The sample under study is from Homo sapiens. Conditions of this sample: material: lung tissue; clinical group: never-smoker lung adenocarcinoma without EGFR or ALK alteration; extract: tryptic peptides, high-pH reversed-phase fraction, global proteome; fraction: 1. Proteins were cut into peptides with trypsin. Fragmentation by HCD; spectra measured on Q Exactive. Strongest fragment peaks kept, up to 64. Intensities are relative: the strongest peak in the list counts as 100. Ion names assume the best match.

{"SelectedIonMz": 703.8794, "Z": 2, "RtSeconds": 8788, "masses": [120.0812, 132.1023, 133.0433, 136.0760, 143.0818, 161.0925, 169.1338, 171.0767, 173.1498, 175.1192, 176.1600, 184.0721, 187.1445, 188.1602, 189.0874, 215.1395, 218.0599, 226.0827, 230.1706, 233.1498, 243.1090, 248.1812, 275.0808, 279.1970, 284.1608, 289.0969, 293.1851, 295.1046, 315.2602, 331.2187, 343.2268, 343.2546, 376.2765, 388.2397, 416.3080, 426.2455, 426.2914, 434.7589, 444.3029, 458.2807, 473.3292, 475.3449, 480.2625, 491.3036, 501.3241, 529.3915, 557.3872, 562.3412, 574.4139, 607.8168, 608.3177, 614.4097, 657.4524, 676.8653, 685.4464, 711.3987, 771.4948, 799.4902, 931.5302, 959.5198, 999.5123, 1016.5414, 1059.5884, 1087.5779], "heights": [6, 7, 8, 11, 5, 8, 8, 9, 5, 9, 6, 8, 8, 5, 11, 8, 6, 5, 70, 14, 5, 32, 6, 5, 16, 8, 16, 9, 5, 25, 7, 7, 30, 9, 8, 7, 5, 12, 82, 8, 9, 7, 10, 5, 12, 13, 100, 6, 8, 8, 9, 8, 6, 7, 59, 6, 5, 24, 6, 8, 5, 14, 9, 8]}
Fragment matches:
y1: 132.10
y2: 233.15
b1: 331.22
b2: 444.30
b3: 557.39
b4: 685.45
b5: 799.49
b6: 959.52
b7: 1016.54
b8: 1087.58
y2-H2O: 215.14
b2-H2O: 426.29
b7-NH3: 999.51
a2: 416.31
a3: 529.39
a4: 657.45
a5: 771.49
a6: 931.53
a8: 1059.59
ST-CO internal: 161.09
ST-H2O internal: 171.08
ST internal: 189.09
C[Carbamidomethyl]G internal: 218.06
QN internal: 243.11
NC[Carbamidomethyl] internal: 275.08
C[Carbamidomethyl]GA internal: 289.10
imm C(cam): 133.04
intact tag: 230.17
Match: [TMT6plex]-TLIQNC[Carbamidomethyl]GASTI (confidence 0.99)
Precursor mass error: +0.3 ppm; Matched intensity: 62%; Cleavages seen: 10 of 10; Precursor neutral mass: 1405.744 Da; Order not fixed by the main ion series: none